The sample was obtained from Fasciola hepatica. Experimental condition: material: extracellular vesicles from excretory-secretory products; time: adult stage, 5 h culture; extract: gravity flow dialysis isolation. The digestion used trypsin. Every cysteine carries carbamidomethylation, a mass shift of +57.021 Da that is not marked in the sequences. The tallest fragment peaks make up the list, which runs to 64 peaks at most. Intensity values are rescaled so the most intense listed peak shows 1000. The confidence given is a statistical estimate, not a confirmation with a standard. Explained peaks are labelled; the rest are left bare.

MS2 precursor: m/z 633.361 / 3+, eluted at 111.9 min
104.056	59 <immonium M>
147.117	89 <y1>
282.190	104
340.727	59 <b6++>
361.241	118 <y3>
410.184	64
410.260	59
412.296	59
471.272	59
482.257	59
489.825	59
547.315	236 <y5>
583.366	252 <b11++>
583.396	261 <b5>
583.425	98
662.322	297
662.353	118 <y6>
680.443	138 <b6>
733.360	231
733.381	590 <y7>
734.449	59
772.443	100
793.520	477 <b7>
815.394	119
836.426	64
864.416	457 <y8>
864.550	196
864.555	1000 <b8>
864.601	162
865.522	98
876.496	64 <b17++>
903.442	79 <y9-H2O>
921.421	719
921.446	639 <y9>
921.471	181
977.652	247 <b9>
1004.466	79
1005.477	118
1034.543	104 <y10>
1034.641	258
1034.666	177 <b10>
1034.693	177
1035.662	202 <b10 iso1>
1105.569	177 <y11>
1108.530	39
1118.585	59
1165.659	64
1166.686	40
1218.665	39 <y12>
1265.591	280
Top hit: KLIEVPIAIGMADGETIK
Confidence: 99%
PTMs: none | Molecular formula: C85H148N20O26S | Cleavages seen: 11 of 17 | Organism: Fasciola hepatica | Measured neutral mass: 1897.061 Da